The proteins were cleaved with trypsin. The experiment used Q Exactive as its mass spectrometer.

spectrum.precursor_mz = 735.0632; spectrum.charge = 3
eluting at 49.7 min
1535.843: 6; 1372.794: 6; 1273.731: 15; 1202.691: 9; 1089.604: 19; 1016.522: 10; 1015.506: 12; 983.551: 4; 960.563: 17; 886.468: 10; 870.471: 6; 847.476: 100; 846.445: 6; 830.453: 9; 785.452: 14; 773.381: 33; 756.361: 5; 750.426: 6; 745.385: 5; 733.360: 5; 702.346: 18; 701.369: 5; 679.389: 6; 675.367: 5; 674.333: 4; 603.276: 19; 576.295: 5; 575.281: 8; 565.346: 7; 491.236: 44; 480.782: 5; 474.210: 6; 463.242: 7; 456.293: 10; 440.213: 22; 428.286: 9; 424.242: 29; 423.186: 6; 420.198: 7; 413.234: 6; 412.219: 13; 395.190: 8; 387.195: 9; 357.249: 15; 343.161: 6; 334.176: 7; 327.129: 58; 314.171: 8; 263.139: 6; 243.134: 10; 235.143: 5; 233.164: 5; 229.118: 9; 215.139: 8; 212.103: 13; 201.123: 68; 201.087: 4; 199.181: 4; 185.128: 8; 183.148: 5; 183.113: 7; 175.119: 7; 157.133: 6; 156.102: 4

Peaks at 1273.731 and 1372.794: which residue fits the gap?
The gap equals 99.063 and corresponds to valine (V), which has a residue mass of 99.068.

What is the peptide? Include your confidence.
1. DLPNDIYVAIEIPANHAPIK (prob. 99%)

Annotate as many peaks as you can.
AI-CO internal 157.13, AI internal 185.13, a2 201.12, PN internal 212.10, IE-CO internal 215.14, b2 229.12, YV-CO internal 235.14, IE internal 243.13, YV internal 263.14, AIE internal 314.17, PND internal 327.13, YVA internal 334.18, NDI internal 343.16, y3 357.25, a4 412.22, PANH internal 420.20, b4-NH3 423.19, y8++ 424.24, y4 428.29, b4 440.21, y9++ 480.78, PANHA internal 491.24, y5 565.35, PNDIY internal 603.28, y6 679.39, PNDIYV internal 702.35, y7 750.43, y8-NH3 830.45, y8 847.48, y9 960.56, y10 1089.60, y11 1202.69, y12 1273.73, y13 1372.79, y14 1535.84

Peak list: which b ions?
b2 and b4.

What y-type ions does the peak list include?
y3, y4, y5, y6, y7, y8, y9, y10, y11, y12, y13 and y14.

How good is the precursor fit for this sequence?
We calculate m/z 735.0634, so the error is -0.3 ppm.

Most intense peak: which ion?
m/z 847.476 is identified as y8, representing the last 8 residues (PANHAPIK), charge 1+.